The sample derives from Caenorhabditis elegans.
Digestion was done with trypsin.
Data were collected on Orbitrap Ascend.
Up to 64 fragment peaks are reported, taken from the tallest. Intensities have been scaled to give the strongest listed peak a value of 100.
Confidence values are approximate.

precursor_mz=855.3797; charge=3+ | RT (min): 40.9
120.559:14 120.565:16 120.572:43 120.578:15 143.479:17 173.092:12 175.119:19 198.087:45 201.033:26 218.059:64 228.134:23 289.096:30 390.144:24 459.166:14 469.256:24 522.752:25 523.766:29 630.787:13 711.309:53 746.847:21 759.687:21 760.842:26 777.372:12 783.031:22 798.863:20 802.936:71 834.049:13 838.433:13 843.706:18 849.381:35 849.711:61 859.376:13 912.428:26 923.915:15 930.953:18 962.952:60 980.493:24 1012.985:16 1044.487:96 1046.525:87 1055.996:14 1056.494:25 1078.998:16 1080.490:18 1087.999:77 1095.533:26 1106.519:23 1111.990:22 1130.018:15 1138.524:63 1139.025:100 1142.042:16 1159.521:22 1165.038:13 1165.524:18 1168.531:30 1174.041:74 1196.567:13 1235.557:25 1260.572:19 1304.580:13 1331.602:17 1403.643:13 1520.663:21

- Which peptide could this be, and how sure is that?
  GC(+57.02)ATSYTLNGHAATN(+0.98)GKM(+15.99)QDFFR
Estimated probability: 0.99

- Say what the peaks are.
  y(1) 175.119; y(3) 469.256; y(6) 859.376; y(8) 1044.487; y(8)(2+) 522.752; y(9) 1159.521; y(10) 1260.572; y(10)(2+) 630.787; y(11) 1331.602; y(14)(2+) 798.863; y(16)(2+) 912.428; y(17)(2+) 962.952; y(19)(2+) 1087.999; y(20)(2+) 1138.524; y(21)(2+) 1174.041; y(21)(3+) 783.031; b(2) 218.059; b(3) 289.096; b(4) 390.144; y(8)-64 980.493; y(10)-64 1196.567; y(17)-64(2+) 930.953; y(19)-64(2+) 1055.996; y(19)-18(2+) 1078.998; y(20)-64(2+) 1106.519; y(20)-17(2+) 1130.018; y(21)-64(2+) 1142.042; y(21)-18(2+) 1165.038; y(21)-17(2+) 1165.524; b(5)-18 459.166; precursor-64(3+) 834.049; precursor-18(3+) 849.381; precursor-17(3+) 849.711; AT internal 173.092; LN internal 228.134; y(19)-64(2+) iso1 1056.494; y(20)(2+) iso1 1139.025